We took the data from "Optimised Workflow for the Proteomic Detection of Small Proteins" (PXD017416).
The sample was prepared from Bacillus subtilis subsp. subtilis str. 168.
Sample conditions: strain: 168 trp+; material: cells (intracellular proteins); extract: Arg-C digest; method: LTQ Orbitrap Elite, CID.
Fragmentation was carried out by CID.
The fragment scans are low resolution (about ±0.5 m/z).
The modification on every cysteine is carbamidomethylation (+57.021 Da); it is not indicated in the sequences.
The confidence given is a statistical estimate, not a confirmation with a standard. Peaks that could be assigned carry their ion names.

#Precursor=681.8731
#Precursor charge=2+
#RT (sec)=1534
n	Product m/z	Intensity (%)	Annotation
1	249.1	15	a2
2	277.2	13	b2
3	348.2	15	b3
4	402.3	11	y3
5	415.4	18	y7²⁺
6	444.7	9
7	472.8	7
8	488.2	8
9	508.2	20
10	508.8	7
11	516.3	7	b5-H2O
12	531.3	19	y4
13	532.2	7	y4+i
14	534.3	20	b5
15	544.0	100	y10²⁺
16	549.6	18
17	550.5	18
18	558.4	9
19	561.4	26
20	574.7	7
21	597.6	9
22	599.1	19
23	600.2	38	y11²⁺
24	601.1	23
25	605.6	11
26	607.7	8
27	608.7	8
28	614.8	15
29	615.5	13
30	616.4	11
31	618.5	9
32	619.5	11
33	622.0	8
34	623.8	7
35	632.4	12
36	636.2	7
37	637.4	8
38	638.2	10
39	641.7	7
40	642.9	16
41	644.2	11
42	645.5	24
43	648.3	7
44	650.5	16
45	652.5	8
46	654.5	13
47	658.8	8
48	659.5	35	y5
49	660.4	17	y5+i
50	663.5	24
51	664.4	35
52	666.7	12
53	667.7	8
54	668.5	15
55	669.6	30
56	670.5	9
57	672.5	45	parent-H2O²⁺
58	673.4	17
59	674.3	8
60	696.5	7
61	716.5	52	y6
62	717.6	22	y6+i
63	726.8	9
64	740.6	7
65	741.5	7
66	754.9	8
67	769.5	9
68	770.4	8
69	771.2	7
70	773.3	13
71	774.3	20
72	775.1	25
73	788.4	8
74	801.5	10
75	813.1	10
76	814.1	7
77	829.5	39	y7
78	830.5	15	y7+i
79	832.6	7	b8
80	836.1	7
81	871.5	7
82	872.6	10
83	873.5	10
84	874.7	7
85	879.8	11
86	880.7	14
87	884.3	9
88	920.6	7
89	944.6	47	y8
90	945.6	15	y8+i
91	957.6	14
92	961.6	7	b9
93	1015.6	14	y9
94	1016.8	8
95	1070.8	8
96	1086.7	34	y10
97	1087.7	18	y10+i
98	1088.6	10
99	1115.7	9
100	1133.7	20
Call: YLAADLGKENIR [0.99]
Chemical formula: C60H99N17O19
Calculated mass: 1361.7303 Da
Matched intensity: 41%
Bond coverage: 9 of 11
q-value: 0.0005
Protein match: Enoyl-[acyl-carrier-protein] reductase [NADH] FabI (fabI, P54616)
Residues: 174-185
Taxon: Bacillus subtilis
Precursor neutral mass: 1361.732 Da